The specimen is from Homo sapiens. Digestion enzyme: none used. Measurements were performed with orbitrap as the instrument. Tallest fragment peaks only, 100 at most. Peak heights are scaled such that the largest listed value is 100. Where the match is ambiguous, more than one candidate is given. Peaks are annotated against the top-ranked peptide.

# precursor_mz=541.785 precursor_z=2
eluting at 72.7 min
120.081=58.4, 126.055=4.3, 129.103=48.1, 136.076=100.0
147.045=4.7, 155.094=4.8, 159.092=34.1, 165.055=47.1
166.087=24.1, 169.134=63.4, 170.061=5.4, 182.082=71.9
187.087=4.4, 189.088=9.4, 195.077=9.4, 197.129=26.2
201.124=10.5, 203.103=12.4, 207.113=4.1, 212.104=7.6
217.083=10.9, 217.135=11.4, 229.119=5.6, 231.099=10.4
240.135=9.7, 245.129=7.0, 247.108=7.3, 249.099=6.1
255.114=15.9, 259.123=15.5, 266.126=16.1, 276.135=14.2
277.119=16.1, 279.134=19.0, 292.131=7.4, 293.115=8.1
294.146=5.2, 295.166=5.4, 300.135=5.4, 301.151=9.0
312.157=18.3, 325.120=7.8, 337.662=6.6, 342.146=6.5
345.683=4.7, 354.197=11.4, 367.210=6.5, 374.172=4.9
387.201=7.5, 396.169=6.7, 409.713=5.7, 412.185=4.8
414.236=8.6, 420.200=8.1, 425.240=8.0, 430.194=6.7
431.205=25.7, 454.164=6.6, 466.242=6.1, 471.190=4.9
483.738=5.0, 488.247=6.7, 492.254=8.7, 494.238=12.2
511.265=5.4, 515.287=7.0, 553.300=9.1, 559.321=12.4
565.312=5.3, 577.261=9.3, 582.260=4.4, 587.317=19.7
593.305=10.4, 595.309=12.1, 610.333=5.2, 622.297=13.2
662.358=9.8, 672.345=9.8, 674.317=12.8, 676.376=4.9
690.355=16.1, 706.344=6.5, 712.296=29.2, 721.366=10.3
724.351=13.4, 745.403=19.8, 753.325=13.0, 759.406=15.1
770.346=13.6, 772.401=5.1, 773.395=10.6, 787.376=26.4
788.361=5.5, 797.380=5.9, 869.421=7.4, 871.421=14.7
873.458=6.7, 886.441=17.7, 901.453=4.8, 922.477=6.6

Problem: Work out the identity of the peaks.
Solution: 166.087 y1 +F | 294.146 y2 +Q | 431.205 y3 +H | 672.345 y5 +LQ | 787.376 y6 +D | 886.441 y7 +V | 492.254 y8^2 +P | 197.129 b2 +VP | 276.135 y2-H2O | 277.119 y2-NH3 | 770.346 y6-NH3 | 869.421 y7-NH3 | 483.738 y8-NH3^2 | 772.401 b7-NH3 | 169.134 a2 | 312.157 PVD internal | 425.240 PVDL internal | 494.238 DLQH internal | 553.300 PVDLQ internal | 690.355 PVDLQH internal | 120.081 F immonium

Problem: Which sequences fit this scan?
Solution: VPVDLQHQF
Confidence: secure, 99%
Probably mixed in: NPFEKGDLY [z=2] - 182.082 y1 | 212.104 b2 | 295.166 y2 | 595.309 y5 | 724.351 y6 | 788.361 b7 | 871.421 y7